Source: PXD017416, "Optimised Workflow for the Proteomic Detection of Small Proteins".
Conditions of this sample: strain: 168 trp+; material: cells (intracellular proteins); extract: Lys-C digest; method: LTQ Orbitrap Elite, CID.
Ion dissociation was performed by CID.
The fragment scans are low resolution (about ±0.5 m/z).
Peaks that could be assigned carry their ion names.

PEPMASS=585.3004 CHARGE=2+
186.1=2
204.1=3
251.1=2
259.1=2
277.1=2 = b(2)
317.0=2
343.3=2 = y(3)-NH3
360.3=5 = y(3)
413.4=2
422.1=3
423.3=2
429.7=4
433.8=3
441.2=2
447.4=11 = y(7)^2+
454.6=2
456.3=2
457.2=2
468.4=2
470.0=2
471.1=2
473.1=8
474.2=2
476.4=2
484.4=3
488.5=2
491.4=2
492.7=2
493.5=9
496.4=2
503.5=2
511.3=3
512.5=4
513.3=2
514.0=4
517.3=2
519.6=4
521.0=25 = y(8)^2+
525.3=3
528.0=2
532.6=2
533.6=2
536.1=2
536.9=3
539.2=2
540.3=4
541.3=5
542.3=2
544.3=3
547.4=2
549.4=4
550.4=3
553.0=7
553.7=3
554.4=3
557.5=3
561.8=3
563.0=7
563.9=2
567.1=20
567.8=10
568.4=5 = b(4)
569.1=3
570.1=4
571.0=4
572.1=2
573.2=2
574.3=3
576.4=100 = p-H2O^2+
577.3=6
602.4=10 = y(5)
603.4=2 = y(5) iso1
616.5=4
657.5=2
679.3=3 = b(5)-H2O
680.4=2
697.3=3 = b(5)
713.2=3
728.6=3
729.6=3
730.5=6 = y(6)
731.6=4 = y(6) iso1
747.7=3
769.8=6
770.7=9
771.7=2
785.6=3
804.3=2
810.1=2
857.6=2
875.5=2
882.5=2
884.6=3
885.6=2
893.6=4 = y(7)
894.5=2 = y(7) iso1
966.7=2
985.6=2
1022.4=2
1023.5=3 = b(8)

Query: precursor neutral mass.
1168.586 Da, obtained as 2 × (m/z − 1.00728).

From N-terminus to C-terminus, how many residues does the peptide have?
Residues: 9.

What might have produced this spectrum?
EFYQEIGRK
Confidence: 99%

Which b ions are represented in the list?
b2, b4, b5 and b8.